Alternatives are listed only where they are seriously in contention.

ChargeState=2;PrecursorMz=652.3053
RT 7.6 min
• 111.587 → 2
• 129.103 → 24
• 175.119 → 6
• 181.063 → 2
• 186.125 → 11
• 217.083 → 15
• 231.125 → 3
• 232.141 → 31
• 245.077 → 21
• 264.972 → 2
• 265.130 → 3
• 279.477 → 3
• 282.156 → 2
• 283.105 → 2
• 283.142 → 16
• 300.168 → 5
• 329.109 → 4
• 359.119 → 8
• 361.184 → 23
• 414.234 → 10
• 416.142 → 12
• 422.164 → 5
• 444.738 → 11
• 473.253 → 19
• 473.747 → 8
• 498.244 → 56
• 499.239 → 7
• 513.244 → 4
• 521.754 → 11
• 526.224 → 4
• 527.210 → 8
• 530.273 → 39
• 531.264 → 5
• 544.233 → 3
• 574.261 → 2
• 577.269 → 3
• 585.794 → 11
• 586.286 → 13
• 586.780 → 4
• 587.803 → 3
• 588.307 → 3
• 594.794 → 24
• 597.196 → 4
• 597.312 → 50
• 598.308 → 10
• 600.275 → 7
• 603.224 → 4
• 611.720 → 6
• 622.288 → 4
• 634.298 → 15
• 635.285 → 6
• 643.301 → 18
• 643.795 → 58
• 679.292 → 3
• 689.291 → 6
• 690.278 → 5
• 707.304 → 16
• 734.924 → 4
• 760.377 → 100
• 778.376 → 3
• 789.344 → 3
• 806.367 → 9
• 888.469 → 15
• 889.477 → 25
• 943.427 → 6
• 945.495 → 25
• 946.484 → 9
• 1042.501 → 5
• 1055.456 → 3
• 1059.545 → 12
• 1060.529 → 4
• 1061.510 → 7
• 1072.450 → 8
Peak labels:
175.119: y(1)
232.141: y(2)
361.184: y(3)
498.244: y(4)
597.312: y(5)
760.377: y(6)
888.469: y(7)
444.738: y(7)^2+
945.495: y(8)
473.253: y(8)^2+
1059.545: y(9)
530.273: y(9)^2+
594.794: y(10)^2+
245.077: b(2)
359.119: b(3)
416.142: b(4)
544.233: b(5)
707.304: b(6)
806.367: b(7)
943.427: b(8)
1042.501: y(9)-NH3
521.754: y(9)-NH3^2+
585.794: y(10)-H2O^2+
586.286: y(10)-NH3^2+
526.224: b(5)-H2O
527.210: b(5)-NH3
689.291: b(6)-H2O
690.278: b(6)-NH3
789.344: b(7)-NH3
1055.456: b(9)-NH3
217.083: a(2)
778.376: a(7)
643.301: parent-H2O^2+
643.795: parent-NH3^2+
186.125: internal GK
300.168: internal NGK
Likeliest peptide: DENGKYVHEGR
Match probability: 0.99
Modified residues: none
Formula: C54H82N18O20
Monoisotopic mass: 1302.5953 Da
Precursor error: +0.6 ppm
Share of listed intensity explained: 74%
Order taken from the database: none

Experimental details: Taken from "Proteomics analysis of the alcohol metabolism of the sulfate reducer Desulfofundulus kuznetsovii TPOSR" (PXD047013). The sample analysed here came from Desulfofundulus sp. TPOSR. Digestion was done with trypsin. Peptides were fragmented with HCD and the spectra were recorded on Orbitrap Exploris 480.